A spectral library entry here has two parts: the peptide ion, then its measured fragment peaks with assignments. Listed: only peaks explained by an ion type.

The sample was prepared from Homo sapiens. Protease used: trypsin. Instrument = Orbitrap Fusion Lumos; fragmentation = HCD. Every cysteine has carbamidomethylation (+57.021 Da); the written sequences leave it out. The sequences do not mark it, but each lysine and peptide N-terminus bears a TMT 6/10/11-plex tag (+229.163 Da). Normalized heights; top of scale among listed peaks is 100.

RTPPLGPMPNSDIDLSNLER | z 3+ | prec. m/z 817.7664
175.119	66	y1
230.170	85	cleaved tag
341.217	25	b4 2+
386.271	18	b1
426.268	69	b6 2+
470.292	34	b2-NH3
474.795	77	b7 2+
540.315	51	b8 2+
618.320	27	y5
731.405	100	y6
746.895	44	b12 2+
747.393	51	b12 2+ 13C
812.099	17	p-NH3 3+
834.502	40	b6-NH3
846.435	55	y7
851.529	70	b6
860.943	19	b14 2+
959.519	69	y8
1051.628	70	a8
1079.614	20	b8
1161.570	47	y10
1275.612	37	y11
1372.662	68	y12
Probability correct: 99%

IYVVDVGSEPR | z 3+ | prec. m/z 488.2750
136.076	9	imm(Y)
158.092	8	y1-NH3
175.119	40	y1
187.108	27	VD-CO internal
215.103	13	VD internal
230.170	50	cleaved tag
255.145	40	y2-NH3
272.172	91	y2
315.260	28	a1
343.255	92	b1
401.217	4	y3
478.324	9	a2
506.318	99	b2
527.258	9	y5-H2O
545.268	99	y5
577.392	16	a3
605.387	100	b3
644.337	27	y6
704.455	18	b4
741.352	4	y7-H2O
759.363	35	y7
819.481	75	b5
858.428	4	y8
Probability correct: 99%